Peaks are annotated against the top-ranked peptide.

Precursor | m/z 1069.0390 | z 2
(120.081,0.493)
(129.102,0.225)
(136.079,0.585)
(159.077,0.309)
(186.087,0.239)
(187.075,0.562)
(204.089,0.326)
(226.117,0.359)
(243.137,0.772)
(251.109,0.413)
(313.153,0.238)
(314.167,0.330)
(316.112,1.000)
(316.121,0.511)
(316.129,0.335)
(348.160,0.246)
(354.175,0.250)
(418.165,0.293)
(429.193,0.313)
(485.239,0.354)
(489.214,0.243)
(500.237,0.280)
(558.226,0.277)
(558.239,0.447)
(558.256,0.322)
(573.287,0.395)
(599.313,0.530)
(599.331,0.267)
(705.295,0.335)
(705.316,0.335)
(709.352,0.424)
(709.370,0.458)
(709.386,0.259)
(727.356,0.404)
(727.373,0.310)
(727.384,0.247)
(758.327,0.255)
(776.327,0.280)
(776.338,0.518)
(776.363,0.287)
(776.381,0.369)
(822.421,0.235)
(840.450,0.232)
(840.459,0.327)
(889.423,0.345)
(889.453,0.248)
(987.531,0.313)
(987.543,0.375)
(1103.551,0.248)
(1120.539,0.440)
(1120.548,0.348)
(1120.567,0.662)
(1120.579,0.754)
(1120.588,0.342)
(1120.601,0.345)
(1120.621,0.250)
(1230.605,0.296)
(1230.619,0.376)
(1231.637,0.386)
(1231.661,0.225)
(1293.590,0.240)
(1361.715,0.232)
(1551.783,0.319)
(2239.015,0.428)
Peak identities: 1120.567: y10+; 1361.715: y12+; 187.075: b2+; 316.112: b3+; 429.193: b4+; 558.239: b5+; 705.316: b6+; 776.338: b7+; 889.423: b8+; 1103.551: y10-NH3+; 1230.605: y11-H2O+; 758.327: b7-H2O+; 159.077: a2+; 599.313: internal-PNTTGK; 120.081: Imm-F
First choice: DAELEFAIQPNTTGKQLFD
Est. probability: 0.90
Alternative assignments: nothing close
Formula: C95H145N23O33
Calculated monoisotopic mass: 2136.0375 Da
Intensity explained: 28%
Backbone bonds with an ion: 8 of 18
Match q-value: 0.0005
Residues whose order the peaks leave open: D1-A2, P10-D19

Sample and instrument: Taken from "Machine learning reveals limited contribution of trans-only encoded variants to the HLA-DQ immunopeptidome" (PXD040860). In terms of species, the sample is from Homo sapiens. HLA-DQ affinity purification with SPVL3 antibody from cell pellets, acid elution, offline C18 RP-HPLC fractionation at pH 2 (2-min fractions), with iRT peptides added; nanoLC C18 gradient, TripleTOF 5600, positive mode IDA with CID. The sample: run type: fraction series; strain: IHW09090; material: HLA-homozygous B lymphoblastoid cells; medium: RPMI with 15% fetal bovine serum and sodium pyruvate; extract: HLA-DQ-bound peptides (SPVL3 antibody affinity eluate); fraction: RP-HPLC fraction 24. Digestion enzyme: none used. Data acquired on TripleTOF 5600.